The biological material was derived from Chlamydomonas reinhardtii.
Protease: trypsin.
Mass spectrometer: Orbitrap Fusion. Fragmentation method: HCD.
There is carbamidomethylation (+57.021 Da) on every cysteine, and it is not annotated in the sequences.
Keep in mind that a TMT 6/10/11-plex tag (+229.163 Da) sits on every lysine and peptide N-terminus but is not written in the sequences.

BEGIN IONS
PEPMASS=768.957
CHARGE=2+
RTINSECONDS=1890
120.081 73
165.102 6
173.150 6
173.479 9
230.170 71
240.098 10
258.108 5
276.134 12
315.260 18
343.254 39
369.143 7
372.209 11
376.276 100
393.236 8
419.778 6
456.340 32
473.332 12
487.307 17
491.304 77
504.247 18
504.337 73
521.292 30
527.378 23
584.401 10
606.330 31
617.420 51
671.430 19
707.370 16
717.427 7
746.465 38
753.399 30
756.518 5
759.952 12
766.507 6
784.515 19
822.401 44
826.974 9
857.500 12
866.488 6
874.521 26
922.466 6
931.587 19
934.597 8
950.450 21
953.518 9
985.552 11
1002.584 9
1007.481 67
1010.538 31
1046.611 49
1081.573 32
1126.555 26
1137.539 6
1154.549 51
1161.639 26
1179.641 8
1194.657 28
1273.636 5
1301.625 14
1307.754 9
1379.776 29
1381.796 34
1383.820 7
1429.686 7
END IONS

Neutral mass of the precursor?
1535.899 Da, obtained as 2 × (m/z − 1.00728).

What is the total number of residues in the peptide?
10 residues.

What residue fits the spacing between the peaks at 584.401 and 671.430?
Measured gap 87.029 versus residue mass 87.032: a match to serine (S).

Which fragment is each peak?
y1 = 376.276, y2 = 491.304, y3 = 606.330, y4 = 753.399, y5 = 866.488, y6 = 953.518, y7 = 1010.538, y8 = 1081.573, y9 = 1194.657, b1 = 343.254, b2 = 456.340, b3 = 527.378, b4 = 584.401, b5 = 671.430, b6 = 784.515, b7 = 931.587, b8 = 1046.611, b9 = 1161.639, b6-H2O = 766.507, a1 = 315.260, a6 = 756.518, parent-H2O 2+ = 759.952, imm F = 120.081, whole tag = 230.170

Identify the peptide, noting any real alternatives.
- LLAGSIFN[Deamidated]DK [99%]

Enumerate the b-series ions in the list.
b1, b2, b3, b4, b5, b6, b7, b8 and b9.

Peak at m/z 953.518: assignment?
That's y6 at m/z 953.518, in other words the last 6 residues (SIFNDK), charge 1+.

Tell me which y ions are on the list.
y1, y2, y3, y4, y5, y6, y7, y8 and y9.

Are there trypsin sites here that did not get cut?
None.